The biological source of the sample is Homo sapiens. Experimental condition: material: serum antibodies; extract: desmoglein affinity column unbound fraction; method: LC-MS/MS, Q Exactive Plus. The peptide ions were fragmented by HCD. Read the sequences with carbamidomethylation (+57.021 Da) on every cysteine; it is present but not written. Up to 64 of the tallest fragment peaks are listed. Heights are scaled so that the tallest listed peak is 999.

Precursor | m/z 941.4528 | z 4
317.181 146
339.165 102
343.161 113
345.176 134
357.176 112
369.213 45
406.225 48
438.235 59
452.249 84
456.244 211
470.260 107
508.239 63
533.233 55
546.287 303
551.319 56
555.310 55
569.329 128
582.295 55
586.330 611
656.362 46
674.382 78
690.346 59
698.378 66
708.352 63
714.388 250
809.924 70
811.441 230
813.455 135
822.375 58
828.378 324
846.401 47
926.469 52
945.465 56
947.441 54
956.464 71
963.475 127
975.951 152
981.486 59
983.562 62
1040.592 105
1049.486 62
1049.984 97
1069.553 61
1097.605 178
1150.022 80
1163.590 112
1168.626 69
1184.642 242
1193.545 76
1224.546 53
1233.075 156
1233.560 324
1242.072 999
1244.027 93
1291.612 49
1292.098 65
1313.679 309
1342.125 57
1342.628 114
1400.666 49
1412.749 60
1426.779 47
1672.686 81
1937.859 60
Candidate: SSGLYSLSSVVTVPSSNFGTQTYTCNVDHKPSNTK
Match confidence: 0.99
Other possibilities: none found
PTMs: only the fixed ones | Elemental formula: C161H252N44O58S | Matched intensity: 48% | Backbone bonds with an ion: 16 of 34 | Organism: Homo sapiens | Measured neutral mass: 3761.782 Da | Order not shown by the fragments: S1-L4, S6-L7, S8-V10, T12-V13, S16-N17, T20-Y23, T24-V27, P31-K35
Fragment assignments:
a4+: 317.181
b4+: 345.176
y7++: 406.225
b5+: 508.239
PSSNF internal: 533.233
y5+: 546.287
y6+: 674.382
b7-H2O+: 690.346
b7+: 708.352
y7+: 811.441
y22+++: 828.378
y8+: 926.469
y16++: 947.441
b10-H2O+: 963.475
y17++: 975.951
b10+: 981.486
y18++: 1049.486
y18++ 13C: 1049.984
y20++: 1150.022
b12-H2O+: 1163.590
y21++: 1193.545
y22-NH3++: 1233.560
y22++: 1242.072
y24++: 1342.125
y24++ 13C: 1342.628
y12+: 1400.666